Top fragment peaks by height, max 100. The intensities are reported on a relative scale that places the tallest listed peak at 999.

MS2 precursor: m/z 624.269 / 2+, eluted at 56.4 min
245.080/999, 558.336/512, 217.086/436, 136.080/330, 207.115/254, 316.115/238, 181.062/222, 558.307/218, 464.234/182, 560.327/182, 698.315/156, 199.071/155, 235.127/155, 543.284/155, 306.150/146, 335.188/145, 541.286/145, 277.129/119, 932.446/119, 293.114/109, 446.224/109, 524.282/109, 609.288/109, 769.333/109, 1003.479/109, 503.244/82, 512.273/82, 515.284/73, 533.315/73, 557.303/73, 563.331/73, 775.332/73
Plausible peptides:
  DEAYAAYESTK (0.90)
Mods: none; Formula: C54H78N12O22; Monoisotopic mass: 1246.5354 Da; Matched intensity: 33%; Backbone bonds with an ion: 4 of 10; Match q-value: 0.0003; Source protein: 36 kDa antigen (HP_1488, P94851); Protein positions: 151-161; Residues whose order the peaks leave open: D1-E2, Y4-Y7, S9-K11
Peak assignments: y3 = 335.188, y4 = 464.234, y8 = 932.446, y9 = 1003.479, b2 = 245.080, b3 = 316.115, y4-H2O = 446.224, y5-H2O = 609.288

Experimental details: Experimental condition: organism: Helicobacter pylori. The protease used was trypsin.